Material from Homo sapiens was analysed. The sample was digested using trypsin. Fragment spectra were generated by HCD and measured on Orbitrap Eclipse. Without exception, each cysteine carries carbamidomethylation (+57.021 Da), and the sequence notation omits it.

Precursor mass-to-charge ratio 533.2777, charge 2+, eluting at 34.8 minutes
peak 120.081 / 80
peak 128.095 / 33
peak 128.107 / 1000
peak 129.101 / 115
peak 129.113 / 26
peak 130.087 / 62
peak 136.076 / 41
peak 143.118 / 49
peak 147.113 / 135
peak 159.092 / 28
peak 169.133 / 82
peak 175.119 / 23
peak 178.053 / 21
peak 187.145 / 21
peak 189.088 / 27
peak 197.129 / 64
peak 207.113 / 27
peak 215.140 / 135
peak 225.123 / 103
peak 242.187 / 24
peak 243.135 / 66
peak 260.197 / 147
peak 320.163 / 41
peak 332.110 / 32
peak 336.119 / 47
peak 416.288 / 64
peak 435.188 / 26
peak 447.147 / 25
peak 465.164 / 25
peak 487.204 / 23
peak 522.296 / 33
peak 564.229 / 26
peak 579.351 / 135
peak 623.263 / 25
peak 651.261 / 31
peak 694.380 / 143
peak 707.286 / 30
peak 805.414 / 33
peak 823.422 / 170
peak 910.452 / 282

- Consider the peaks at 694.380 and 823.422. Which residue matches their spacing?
  Subtraction gives 129.042, which matches the residue mass of glutamate (E) (129.043).

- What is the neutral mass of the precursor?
  First m/z − 1.00728, then × 2: 1064.541 Da.

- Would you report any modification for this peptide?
  Yes. On the peptide: acetylation on the N-terminus.

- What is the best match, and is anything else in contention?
  [+42.0106]-LSEDYGVLK (85%); or other (15%)

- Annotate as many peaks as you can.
  a(1) at 128.107, y(1)-H2O at 129.101, y(1)-NH3 at 130.087, Y immonium at 136.076, y(1) at 147.113, a(2) at 215.140, b(2)-H2O at 225.123, y(2)-H2O at 242.187, b(2) at 243.135, y(2) at 260.197, internal YGV at 320.163, internal SED at 332.110, internal DYG at 336.119, y(4) at 416.288, internal DYGV at 435.188, internal EDYG at 465.164, b(4) at 487.204, y(5) at 579.351, y(6) at 694.380, b(6) at 707.286, y(7)-H2O at 805.414, y(7) at 823.422, y(8) at 910.452

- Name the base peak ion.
  The peak at m/z 128.107 is assigned to a(1), which represents the first residue (L), charge 1+, minus CO.